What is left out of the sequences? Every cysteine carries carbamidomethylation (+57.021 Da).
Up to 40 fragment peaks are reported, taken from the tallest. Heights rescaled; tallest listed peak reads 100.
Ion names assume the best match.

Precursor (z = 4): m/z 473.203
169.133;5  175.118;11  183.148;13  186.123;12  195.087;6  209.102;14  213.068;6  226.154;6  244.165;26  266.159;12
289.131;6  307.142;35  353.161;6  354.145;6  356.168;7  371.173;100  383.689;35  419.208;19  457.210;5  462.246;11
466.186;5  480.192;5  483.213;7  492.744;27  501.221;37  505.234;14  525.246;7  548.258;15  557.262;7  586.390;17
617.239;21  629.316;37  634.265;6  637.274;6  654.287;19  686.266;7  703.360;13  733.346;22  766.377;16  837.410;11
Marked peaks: 186.123 = KG internal; 195.087 = GH internal; 209.102 = AH internal; 266.159 = HK internal; 289.131 = y2-H2O; 307.142 = y2; 353.161 = b3-H2O; 356.168 = FAH internal; 371.173 = b3; 383.689 = y6^2; 419.208 = y7^2; 457.210 = PLMD internal; 483.213 = y4-H2O; 492.744 = y8^2; 501.221 = y4; 548.258 = y9-H2O^2; 557.262 = y9^2; 617.239 = b5; 629.316 = y5; 637.274 = y10^2; 766.377 = y6; 837.410 = y7
Proposed peptide: CPLMDCEFAHKGHCK (0.99)
Modified residues: only the fixed ones | Calculated mass: 1888.7841 Da | Source protein: Fetuin B (fetub, A0A1S3KK24) | Location: 221-235 | Measured neutral mass: 1888.783 Da | Residues the ladder does not order: C1-L3, M4-D5, G12-H13, C14-K15

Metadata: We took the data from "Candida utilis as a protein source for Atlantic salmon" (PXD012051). The sample originates from Salmo salar. Conditions of this sample: material: blood plasma. Proteins were cut into peptides with trypsin. What were the spectra measured on? Q Exactive.